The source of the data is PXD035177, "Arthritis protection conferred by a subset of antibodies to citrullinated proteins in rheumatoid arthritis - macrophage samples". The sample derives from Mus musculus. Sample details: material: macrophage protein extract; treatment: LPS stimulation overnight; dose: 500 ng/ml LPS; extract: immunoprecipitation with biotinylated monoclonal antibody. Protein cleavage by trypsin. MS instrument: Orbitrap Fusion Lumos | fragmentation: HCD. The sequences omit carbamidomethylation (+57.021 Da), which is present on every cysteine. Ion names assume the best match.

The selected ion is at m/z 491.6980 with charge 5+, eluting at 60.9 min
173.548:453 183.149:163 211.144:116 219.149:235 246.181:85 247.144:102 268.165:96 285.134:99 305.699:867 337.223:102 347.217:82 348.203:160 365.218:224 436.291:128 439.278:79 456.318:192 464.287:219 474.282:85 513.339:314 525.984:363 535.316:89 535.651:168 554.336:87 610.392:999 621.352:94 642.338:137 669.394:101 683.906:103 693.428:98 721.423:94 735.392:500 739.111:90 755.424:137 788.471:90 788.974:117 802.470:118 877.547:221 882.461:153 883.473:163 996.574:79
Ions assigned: y2 +VK 246.18; y4 +PL 456.32; y5 +G 513.34; y6 +P 610.39; y6 2+ 305.70; y9 +PGL 877.55; y9 2+ 439.28; b9 996.57; internal-GLP 268.17; internal-PLH 348.20; internal-PGLP 365.22; internal-PGPLV 464.29; internal-PLHFF 642.34; internal-PLHFFI 755.42
Rank 1: AGLPLHFFIKPDKLPGLPGPLVK (prob. 0.90)
Molecular formula: C121H192N28O26
Error: -1.1 ppm
Matched intensity: 49%
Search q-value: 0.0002
Measured neutral mass: 2453.454 Da
Residues whose order the peaks leave open: A1-I9, K10-L14, P15-L17, P20-L21, V22-K23